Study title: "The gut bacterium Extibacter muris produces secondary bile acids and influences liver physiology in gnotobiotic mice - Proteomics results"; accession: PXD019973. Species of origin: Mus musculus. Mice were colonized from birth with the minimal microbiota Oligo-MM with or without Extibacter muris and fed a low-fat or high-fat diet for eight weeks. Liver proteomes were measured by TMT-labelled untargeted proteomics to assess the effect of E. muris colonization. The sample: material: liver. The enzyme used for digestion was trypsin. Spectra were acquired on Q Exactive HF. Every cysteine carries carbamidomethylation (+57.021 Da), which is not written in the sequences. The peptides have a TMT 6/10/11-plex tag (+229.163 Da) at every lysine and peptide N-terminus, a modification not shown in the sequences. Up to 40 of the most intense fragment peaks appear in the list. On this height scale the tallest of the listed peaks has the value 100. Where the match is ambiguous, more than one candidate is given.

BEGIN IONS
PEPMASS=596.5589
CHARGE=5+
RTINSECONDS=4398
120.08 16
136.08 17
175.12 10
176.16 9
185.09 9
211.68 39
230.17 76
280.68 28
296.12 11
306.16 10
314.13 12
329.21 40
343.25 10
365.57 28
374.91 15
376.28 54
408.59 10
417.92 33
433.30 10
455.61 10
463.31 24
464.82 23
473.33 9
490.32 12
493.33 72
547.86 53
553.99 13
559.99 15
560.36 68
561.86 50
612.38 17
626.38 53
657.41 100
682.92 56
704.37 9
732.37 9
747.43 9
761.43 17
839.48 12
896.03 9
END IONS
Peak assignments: y1 +K (376.28); y2 +S (463.31); y3 +P (560.36); y3(2+) (280.68); y4 +P (657.41); y4(2+) (329.21); b4(2+) (464.82); b5(2+) +G (493.33); b6(2+) +H (561.86); b6(3+) (374.91); b7(2+) +E (626.38); b7(3+) (417.92); b8(2+) +L (682.92); b8(3+) (455.61); b11(2+) +PSE (839.48); b11(3+) (559.99); b12(2+) +L (896.03); internal PS (185.09); internal PSE-H2O (296.12); internal PAH (306.16); internal PSE (314.13); cleaved tag (230.17)
Possible peptides:
1. VKLEGHELPSELPAHLLPPSK (confidence 0.99)
Mods: only the fixed ones; Monoisotopic mass: 2977.7573 Da; Error: +0.3 ppm; Bond coverage: 11 of 20; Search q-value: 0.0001; Taxon: Mus musculus